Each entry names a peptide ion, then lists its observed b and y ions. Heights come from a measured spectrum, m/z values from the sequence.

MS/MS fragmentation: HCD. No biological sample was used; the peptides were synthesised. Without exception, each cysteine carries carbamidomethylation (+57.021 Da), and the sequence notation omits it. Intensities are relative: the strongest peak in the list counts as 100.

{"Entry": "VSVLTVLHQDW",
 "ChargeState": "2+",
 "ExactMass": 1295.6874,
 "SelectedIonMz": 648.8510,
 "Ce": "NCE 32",
 "msms": [[187.108, 54.0, "b2"], [205.097, 40.5, "y1"], [286.176, 31.5, "b3"], [320.124, 6.7, "y2"], [399.260, 7.9, "b4"], [448.183, 12.4, "y3"], [546.806, 4.5, "b10++"], [585.242, 95.5, "y4"], [698.326, 41.6, "y5"], [797.394, 36.0, "y6"], [898.442, 100.0, "y7"], [1011.526, 69.7, "y8"], [1092.605, 13.5, "b10"], [1110.594, 19.1, "y9"], [1197.626, 22.5, "y10"]]}

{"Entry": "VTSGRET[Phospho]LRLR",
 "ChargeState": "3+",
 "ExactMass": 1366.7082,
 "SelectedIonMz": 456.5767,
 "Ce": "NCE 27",
 "msms": [[175.119, 6.0, "y1"], [201.123, 17.0, "b2"], [222.656, 2.0, "y3++"], [279.198, 28.0, "y4++"], [288.203, 5.0, "y2"], [540.787, 8.0, "y8++"], [584.303, 97.0, "y9++"], [597.306, 3.0, "b10++"], [630.321, 3.0, "b6"], [634.827, 100.0, "y10++"], [738.402, 1.0, "y5"], [811.335, 1.0, "b7"]]}

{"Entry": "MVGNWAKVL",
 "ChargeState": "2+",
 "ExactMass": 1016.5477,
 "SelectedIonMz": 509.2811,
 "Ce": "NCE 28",
 "msms": [[132.102, 36.0, "y1"], [231.116, 54.0, "b2"], [231.170, 14.0, "y2"], [288.138, 7.0, "b3"], [359.265, 18.0, "y3"], [394.200, 3.0, "b7++"], [402.181, 6.0, "b4"], [430.302, 17.0, "y4"], [443.761, 5.0, "y8++"], [588.260, 5.0, "b5"], [616.382, 15.0, "y5"], [659.297, 10.0, "b6"], [730.425, 6.0, "y6"], [787.446, 100.0, "y7"], [886.515, 38.0, "y8"]]}

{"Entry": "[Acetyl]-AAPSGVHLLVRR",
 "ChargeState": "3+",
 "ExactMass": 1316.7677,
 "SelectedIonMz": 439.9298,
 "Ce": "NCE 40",
 "msms": [[175.119, 59.0, "y1"], [185.092, 14.0, "b2"], [397.261, 31.0, "y6++"], [430.288, 3.0, "y3"], [446.796, 6.0, "y7++"], [475.306, 30.0, "y8++"], [518.822, 100.0, "y9++"], [543.373, 14.0, "y4"], [567.349, 42.0, "y10++"], [602.867, 6.0, "y11++"], [656.457, 12.0, "y5"], [793.516, 8.0, "y6"]]}

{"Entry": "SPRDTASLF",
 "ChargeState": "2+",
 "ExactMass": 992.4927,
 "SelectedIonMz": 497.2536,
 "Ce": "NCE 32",
 "msms": [[166.086, 86.0, "y1"], [279.170, 16.0, "y2"], [341.193, 2.0, "b3"], [358.172, 4.0, "b7++"], [456.220, 2.0, "b4"], [557.268, 4.0, "b5"], [628.305, 18.0, "b6"], [715.337, 100.0, "b7"], [828.421, 61.0, "b8"]]}

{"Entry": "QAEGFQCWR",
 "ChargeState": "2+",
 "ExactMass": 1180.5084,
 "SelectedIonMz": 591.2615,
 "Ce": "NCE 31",
 "msms": [[175.119, 24.0, "y1"], [200.103, 17.0, "b2"], [325.147, 5.0, "y4++"], [329.146, 11.0, "b3"], [361.198, 29.0, "y2"], [398.682, 4.0, "y5++"], [521.229, 73.0, "y3"], [533.235, 1.0, "b5"], [649.287, 91.0, "y4"], [796.356, 31.0, "y5"], [853.377, 100.0, "y6"], [982.420, 86.0, "y7"], [1053.457, 20.0, "y8"]]}

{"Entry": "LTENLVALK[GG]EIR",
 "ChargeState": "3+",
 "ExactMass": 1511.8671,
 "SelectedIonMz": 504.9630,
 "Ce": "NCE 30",
 "msms": [[175.119, 11.0, "y1"], [215.139, 14.0, "b2"], [288.203, 15.0, "y2"], [330.195, 7.0, "y4++"], [344.182, 1.0, "b3"], [386.737, 16.0, "y5++"], [417.246, 22.0, "y3"], [422.256, 13.0, "y6++"], [458.225, 22.0, "b4"], [471.790, 6.0, "y7++"], [528.332, 3.0, "y8++"], [571.309, 16.0, "b5"], [585.354, 4.0, "y9++"], [649.875, 6.0, "y10++"], [659.383, 45.0, "y4"], [670.377, 4.0, "b6"], [700.399, 9.0, "y11++"], [741.414, 3.0, "b7"], [772.468, 34.0, "y5"], [843.505, 100.0, "y6"], [854.498, 1.0, "b8"], [942.573, 37.0, "y7"], [1055.657, 8.0, "y8"], [1169.700, 6.0, "y9"]]}

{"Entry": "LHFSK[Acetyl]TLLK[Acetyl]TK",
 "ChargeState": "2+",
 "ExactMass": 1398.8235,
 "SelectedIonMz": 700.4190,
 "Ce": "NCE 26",
 "msms": [[147.113, 4.0, "y1"], [248.160, 11.0, "y2"], [251.150, 74.0, "b2"], [398.219, 25.0, "b3"], [418.266, 12.0, "y3"], [485.251, 3.0, "b4"], [531.350, 7.0, "y4"], [575.348, 2.0, "y9++"], [576.842, 2.0, "b9++"], [627.366, 1.0, "b10++"], [643.877, 61.0, "y10++"], [655.356, 6.0, "b5"], [745.482, 11.0, "y6"], [756.404, 4.0, "b6"], [869.488, 6.0, "b7"], [915.587, 6.0, "y7"], [982.572, 9.0, "b8"], [1002.619, 35.0, "y8"], [1149.688, 100.0, "y9"], [1152.678, 8.0, "b9"], [1253.725, 4.0, "b10"]]}

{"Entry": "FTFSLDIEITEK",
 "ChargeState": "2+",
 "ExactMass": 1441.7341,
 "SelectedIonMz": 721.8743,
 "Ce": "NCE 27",
 "msms": [[147.113, 36.0, "y1"], [249.123, 71.0, "b2"], [377.203, 35.0, "y3"], [483.224, 8.0, "b4"], [490.287, 13.0, "y4"], [597.816, 16.0, "y10++"], [619.330, 32.0, "y5"], [711.335, 10.0, "b6"], [732.414, 54.0, "y6"], [847.441, 94.0, "y7"], [960.525, 37.0, "y8"], [1047.557, 84.0, "y9"], [1194.625, 100.0, "y10"], [1295.673, 10.0, "y11"], [1296.636, 13.0, "b11"]]}

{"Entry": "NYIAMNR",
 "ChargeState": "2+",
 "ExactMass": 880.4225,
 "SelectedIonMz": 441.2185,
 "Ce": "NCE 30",
 "msms": [[175.119, 10.0, "y1"], [278.114, 19.0, "b2"], [289.162, 5.0, "y2"], [391.198, 10.0, "b3"], [420.202, 15.0, "y3"], [491.239, 89.0, "y4"], [604.324, 100.0, "y5"], [767.387, 4.0, "y6"]]}

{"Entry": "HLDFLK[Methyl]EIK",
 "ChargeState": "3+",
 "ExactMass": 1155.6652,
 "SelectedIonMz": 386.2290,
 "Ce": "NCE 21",
 "msms": [[147.113, 13.0, "y1"], [251.150, 9.0, "b2"], [260.197, 32.0, "y2"], [366.177, 22.0, "b3"], [384.724, 3.0, "b6++"], [396.255, 48.0, "y6++"], [449.245, 100.0, "b7++"], [453.768, 11.0, "y7++"], [505.787, 37.0, "b8++"], [510.310, 30.0, "y8++"], [513.246, 8.0, "b4"], [531.350, 5.0, "y4"], [626.330, 8.0, "b5"], [897.483, 2.0, "b7"]]}

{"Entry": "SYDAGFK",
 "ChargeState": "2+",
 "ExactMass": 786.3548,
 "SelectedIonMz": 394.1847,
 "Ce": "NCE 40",
 "msms": [[147.113, 100.0, "y1"], [251.103, 14.8, "b2"], [294.181, 55.6, "y2"], [351.203, 51.9, "y3"], [422.240, 55.6, "y4"], [537.267, 44.4, "y5"]]}